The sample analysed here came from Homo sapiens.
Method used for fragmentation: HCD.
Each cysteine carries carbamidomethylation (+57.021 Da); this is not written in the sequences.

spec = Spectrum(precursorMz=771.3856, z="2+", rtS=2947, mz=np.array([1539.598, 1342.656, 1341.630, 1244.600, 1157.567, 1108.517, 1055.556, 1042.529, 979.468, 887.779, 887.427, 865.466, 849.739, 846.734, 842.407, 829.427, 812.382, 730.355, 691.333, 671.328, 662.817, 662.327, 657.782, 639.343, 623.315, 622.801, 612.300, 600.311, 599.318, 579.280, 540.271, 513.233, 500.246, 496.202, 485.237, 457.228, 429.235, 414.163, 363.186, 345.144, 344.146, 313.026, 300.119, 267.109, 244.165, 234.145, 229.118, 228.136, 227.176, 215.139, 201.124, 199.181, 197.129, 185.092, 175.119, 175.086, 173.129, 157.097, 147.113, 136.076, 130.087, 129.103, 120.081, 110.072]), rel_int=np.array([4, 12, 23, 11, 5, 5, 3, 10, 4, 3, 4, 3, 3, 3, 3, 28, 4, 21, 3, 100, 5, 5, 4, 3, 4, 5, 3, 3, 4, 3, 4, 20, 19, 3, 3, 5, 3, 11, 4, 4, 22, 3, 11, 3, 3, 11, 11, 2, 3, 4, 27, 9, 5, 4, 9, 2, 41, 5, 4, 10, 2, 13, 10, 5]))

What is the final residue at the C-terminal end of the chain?
K = lysine.

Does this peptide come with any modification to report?
No, nothing to report.

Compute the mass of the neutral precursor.
It comes to 1540.757 Da, via (m/z − 1.00728) × 2.

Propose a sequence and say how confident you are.
TVPSDNVVMVHESK, probability 99%

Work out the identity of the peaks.
imm(H) 110.072; y1-H2O 129.103; y1-NH3 130.087; y1 147.113; internal PS-CO 157.097; a2 173.129; internal PS 185.092; internal VP 197.129; b2 201.124; y2 234.145; internal HE 267.109; internal PSD 300.119; y3 363.186; internal PSDN 414.163; y4 500.246; internal PSDNV 513.233; y10^2+ 579.280; y5 599.318; internal PSDNVV 612.300; y11^2+ 622.801; y12-H2O^2+ 662.327; y12-NH3^2+ 662.817; y12^2+ 671.328; y6 730.355; y7-NH3 812.382; y7 829.427; b10 1042.529; y10 1157.567; y11 1244.600; y12 1341.630

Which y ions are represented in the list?
y1, y2, y3, y4, y5, y6, y7, y10, y11 and y12.

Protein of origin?
Kinesin-like protein KIF2B (KIF2B, Q8N4N8), residues 237 to 250.